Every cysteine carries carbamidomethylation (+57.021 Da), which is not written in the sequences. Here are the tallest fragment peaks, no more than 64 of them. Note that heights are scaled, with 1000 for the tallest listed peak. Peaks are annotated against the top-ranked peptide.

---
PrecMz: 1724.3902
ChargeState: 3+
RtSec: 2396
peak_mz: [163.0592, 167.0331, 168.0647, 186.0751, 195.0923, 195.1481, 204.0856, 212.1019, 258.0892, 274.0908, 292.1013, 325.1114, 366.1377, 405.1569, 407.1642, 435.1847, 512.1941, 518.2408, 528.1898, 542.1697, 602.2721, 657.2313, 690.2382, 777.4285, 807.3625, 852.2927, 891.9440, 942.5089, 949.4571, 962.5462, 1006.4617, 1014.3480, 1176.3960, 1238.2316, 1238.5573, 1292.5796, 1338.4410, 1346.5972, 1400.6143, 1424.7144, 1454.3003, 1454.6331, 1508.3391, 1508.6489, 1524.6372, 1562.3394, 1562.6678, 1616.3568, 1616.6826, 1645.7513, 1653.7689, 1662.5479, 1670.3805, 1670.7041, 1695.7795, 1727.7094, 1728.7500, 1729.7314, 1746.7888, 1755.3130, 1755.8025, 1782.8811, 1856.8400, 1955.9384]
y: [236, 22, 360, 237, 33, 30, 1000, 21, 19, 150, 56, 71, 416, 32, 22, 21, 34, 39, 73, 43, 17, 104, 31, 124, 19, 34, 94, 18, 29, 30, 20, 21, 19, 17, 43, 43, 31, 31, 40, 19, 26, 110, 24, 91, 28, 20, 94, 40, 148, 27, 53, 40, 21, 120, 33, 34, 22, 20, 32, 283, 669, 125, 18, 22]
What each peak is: y6 = 777.43, y8 = 962.55, y12 = 1424.71, y15 = 1782.88, y15^2 = 891.94, y16^2 = 949.46, b4 = 435.18, b7 = 807.36, b14 = 1524.64, oxonium HexNAc-2H2O = 168.06, oxonium HexNAc-H2O = 186.08, oxonium HexNAc = 204.09, oxonium HexHexNAc = 366.14, oxonium Hex2HexNAc = 528.19, Y2^3 = 1238.23, Y0^2 = 1653.77, Y2^2 = 1856.84, internal PN = 212.10, internal PC = 258.09, internal PCF = 405.16, internal PCFI = 518.24, Y2^3+i = 1238.56
Best match: FTADMLQNCSGLADPNFGFEEGKPCFIIK plus an N-glycan near 1865 Da; its composition is open
How sure: 0.90

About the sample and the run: Peptides were generated by digestion with trypsin. Fragmentation used: HCD.